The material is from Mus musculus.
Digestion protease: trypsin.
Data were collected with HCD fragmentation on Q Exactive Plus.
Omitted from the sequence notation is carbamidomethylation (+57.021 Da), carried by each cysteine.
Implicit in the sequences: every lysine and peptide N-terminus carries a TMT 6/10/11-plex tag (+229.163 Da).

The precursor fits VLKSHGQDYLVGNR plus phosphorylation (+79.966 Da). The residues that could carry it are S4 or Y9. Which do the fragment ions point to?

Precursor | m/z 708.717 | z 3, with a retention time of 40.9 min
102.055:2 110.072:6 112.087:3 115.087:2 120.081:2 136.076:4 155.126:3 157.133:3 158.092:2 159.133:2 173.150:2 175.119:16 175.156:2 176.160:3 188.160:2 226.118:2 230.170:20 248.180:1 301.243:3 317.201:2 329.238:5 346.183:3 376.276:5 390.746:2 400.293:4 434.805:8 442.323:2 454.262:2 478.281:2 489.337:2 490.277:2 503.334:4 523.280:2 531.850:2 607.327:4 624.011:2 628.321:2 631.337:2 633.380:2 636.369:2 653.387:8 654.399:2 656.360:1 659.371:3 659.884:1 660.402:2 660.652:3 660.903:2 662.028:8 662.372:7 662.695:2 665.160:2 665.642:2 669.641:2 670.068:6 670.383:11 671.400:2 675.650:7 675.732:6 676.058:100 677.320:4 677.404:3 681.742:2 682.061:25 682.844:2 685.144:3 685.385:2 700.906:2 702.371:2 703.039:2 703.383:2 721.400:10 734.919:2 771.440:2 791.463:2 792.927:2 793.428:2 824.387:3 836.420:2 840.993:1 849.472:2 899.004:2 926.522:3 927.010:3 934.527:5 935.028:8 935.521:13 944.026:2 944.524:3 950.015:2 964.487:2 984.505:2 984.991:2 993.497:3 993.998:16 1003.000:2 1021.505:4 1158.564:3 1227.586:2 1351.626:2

S4 is the modified position, so the peptide reads VLKS[+79.9663]HGQDYLVGNR. Take y6 at 721.400, y9 at 1021.505 and y10 at 1158.564: this evidence fits S4 and not Y9.

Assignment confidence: confident, 99%
Labelled peaks:
- 110.07: imm. H
- 112.09: imm. R-NH3
- 136.08: imm. Y
- 158.09: y1-NH3
- 175.12: y1
- 230.17: cleaved tag
- 301.24: a1
- 329.24: b1
- 346.18: y3
- 400.29: b3++
- 434.81: b4-H3PO4++
- 442.32: b2
- 503.33: b5-H3PO4++
- 531.85: b6-H3PO4++
- 653.39: b8-H3PO4++
- 676.06: prec-H3PO4+++
- 702.37: b8++
- 703.04: prec-NH3+++
- 721.40: y6
- 734.92: b9-H3PO4++
- 791.46: b10-H3PO4++
- 792.93: y12-H3PO4++
- 793.43: y12-H3PO4++ isotope
- 836.42: y7
- 840.99: b11-H3PO4++
- 849.47: y13-H3PO4++
- 926.52: b13-H3PO4++
- 964.49: y8
- 1021.51: y9
- 1158.56: y10
- 1227.59: y11-H3PO4